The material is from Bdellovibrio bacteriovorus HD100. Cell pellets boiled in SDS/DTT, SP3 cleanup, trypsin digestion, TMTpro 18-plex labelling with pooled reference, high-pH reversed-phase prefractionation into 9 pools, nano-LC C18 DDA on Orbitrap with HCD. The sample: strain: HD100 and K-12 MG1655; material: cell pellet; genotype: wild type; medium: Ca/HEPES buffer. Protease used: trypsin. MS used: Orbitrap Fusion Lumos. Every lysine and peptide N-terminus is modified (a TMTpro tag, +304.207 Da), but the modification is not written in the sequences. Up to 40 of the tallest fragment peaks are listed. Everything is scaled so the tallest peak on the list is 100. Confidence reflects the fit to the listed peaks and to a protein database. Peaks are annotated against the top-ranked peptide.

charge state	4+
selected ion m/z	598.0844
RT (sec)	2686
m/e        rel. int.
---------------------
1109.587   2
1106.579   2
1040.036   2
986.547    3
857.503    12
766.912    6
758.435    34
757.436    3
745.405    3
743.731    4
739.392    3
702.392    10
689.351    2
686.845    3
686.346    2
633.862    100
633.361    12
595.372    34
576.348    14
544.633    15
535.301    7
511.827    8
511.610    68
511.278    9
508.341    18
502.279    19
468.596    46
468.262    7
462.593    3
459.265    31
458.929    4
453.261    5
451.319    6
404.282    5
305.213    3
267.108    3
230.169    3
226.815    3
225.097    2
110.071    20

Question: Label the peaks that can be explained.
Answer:
m/z 451.319: y1 +K
m/z 508.341: y2 +G
m/z 595.372: y3 +S
m/z 758.435: y4 +Y
m/z 857.503: y5 +V
m/z 986.547: y6 +E
m/z 404.282: b1 +V
m/z 511.827: b4^2 +EGK
m/z 576.348: b5^2 +E
m/z 633.862: b6^2 +D
m/z 702.392: b7^2 +H
m/z 468.596: b7^3
m/z 766.912: b8^2 +E
m/z 511.610: b8^3
m/z 544.633: b9^3 +V
m/z 1106.579: y7-17
m/z 267.108: int HE
m/z 110.071: Imm-H
m/z 305.213: tag ion

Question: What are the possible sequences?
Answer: VEGKEDHEVYSGK (99%)

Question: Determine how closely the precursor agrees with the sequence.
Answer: Expected m/z 598.0849; deviation -0.9 ppm.

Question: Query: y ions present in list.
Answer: y1, y2, y3, y4, y5 and y6.